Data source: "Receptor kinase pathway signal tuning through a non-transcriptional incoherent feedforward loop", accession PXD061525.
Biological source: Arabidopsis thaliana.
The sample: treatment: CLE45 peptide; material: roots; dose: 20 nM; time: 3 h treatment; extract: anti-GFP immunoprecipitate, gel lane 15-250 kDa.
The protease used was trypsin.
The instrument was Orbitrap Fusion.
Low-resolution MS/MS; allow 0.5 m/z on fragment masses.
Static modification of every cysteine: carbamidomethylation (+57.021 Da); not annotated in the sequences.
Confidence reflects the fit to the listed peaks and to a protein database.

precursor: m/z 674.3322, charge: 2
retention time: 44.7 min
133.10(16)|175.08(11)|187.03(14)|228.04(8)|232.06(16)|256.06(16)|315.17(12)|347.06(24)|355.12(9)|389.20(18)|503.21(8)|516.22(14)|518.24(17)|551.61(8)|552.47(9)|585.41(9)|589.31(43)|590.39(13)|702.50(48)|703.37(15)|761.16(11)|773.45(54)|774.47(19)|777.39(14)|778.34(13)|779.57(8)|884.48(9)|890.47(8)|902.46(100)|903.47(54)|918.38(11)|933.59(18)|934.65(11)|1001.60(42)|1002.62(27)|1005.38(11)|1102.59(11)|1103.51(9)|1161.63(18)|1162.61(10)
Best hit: GECVEALAETLR
How sure: 0.99
Chemical formula: C55H94N16O21S | Theoretical neutral mass: 1346.6500 Da | Error: -0.1 ppm | Matched intensity: 68% | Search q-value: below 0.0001 | Observed mass: 1346.650 Da | Stretches of unproven order: G1-E2, T10-L11
Peak assignments:
y1: 175.08
y3: 389.20
y4: 518.24
y5: 589.31
y6: 702.50
y7: 773.45
y8: 902.46
y9: 1001.60
y10: 1161.63
b2: 187.03
b3: 347.06
y8-18: 884.48
y5 13C: 590.39
y6 13C: 703.37
y7 13C: 774.47
y8 13C: 903.47
y9 13C: 1002.62
y10 13C: 1162.61